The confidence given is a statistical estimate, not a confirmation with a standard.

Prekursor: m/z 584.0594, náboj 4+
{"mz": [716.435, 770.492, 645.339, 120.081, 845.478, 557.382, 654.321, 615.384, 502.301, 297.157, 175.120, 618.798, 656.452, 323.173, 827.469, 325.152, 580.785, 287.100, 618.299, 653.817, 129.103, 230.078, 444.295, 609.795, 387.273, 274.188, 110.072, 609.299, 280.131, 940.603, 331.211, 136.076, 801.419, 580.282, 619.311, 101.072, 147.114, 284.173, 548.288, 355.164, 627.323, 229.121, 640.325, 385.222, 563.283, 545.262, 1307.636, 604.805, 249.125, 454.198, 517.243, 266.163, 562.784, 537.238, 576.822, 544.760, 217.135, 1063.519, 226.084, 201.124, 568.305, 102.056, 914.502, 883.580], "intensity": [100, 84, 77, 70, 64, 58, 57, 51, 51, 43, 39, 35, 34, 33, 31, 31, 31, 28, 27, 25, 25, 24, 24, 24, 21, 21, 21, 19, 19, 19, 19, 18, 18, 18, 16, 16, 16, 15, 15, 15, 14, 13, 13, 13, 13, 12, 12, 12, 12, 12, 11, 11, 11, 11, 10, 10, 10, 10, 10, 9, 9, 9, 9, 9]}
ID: FPFQVHYTSQALLGVPYTHK, probable
Theoretical neutral mass: 2332.2004 Da
Error: +3.4 ppm
Matched intensity: 31%
Cleavages seen: 7 of 19
Protein match: Presequence protease, mitochondrial (CYM1, P32898)
Location: 809-828
Stretches of unproven order: F1-Q10, L12-V15
Explained peaks: y1 at 147.114, y2 at 284.173, y3 at 385.222, y4 at 548.288, y5 at 645.339, y5^2 at 323.173, b10^2 at 618.299, b11^2 at 653.817, y1-H2O at 129.103, y2-H2O at 266.163, y5-H2O at 627.323, b9-H2O^2 at 545.262, b10-H2O^2 at 609.299, a2 at 217.135, immonium Q at 101.072, immonium H at 110.072, immonium F at 120.081, immonium Y at 136.076, b10-H2O^2 iso1 at 609.795, b10^2 iso1 at 618.798

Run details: Sample from Saccharomyces cerevisiae. Sample details: material: mitochondria; genotype: fmp40 deletion; method: Orbitrap Exploris 480, DDA positive mode. Digestion enzyme: trypsin. Fragmentation was done with HCD.